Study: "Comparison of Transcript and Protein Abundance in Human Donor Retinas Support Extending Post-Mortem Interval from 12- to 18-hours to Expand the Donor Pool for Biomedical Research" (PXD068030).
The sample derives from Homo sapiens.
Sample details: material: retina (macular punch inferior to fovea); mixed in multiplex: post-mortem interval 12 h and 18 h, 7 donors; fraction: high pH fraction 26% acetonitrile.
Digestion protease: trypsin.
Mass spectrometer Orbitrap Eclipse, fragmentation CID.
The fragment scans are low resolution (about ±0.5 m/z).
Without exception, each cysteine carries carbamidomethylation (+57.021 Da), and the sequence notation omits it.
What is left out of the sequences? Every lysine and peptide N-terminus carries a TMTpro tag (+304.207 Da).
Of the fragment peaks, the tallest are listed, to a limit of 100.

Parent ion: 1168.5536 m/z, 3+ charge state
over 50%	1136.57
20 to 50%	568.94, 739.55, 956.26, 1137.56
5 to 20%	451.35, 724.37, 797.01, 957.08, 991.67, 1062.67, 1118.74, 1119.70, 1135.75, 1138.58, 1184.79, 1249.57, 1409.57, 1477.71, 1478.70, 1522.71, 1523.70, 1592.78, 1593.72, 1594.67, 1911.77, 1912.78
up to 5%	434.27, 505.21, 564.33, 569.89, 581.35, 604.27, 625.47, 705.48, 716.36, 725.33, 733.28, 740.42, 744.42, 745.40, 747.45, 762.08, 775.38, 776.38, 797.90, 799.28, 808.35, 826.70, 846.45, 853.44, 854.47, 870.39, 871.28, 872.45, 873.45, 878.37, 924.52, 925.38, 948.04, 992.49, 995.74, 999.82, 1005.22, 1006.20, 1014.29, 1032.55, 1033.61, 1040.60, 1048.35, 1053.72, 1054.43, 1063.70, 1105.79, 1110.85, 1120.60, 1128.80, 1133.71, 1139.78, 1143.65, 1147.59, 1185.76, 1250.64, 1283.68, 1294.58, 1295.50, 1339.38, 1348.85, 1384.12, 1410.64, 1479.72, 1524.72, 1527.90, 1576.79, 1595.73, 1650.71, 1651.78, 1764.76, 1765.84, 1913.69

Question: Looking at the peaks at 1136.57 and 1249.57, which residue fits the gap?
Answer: The gap is 113.00, which matches leucine or isoleucine (L/I), residue mass 113.08.

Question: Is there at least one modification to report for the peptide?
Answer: No, there is none to report.

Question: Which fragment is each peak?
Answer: y1 at 451.35, y7 2+ at 568.94, y8 2+ at 625.47, y3 at 724.37, y3 isotope at 725.33, y10 2+ at 739.55, b3 at 744.42, b3 isotope at 745.40, y11 2+ at 797.01, y4 at 853.44, y4 isotope at 854.47, b4 at 872.45, b4 isotope at 873.45, y5 at 924.52, y14 2+ or b13 2+ at 956.26, y15 2+ at 991.67, b15 2+ at 1062.67, y7 at 1136.57, y7 isotope at 1137.56, b6 at 1147.59, y8 at 1249.57, y8 isotope at 1250.64, b7 at 1294.58, b7 isotope at 1295.50, b8 at 1409.57, b8 isotope at 1410.64, y10 at 1477.71, y10 isotope at 1478.70, b9 at 1522.71, b9 isotope at 1523.70, y11 at 1592.78, b10 at 1593.72, b10 isotope at 1594.67, b11 at 1650.71, b11 isotope at 1651.78, b12 at 1764.76, b12 isotope at 1765.84, b13 at 1911.77, b13 isotope at 1912.78

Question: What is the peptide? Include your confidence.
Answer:
* EFYQCDFDIAGNFDPMIPDAECLK (0.99)

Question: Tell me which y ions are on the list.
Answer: y1, y3, y4, y5, y7, y8, y10, y11 and y15.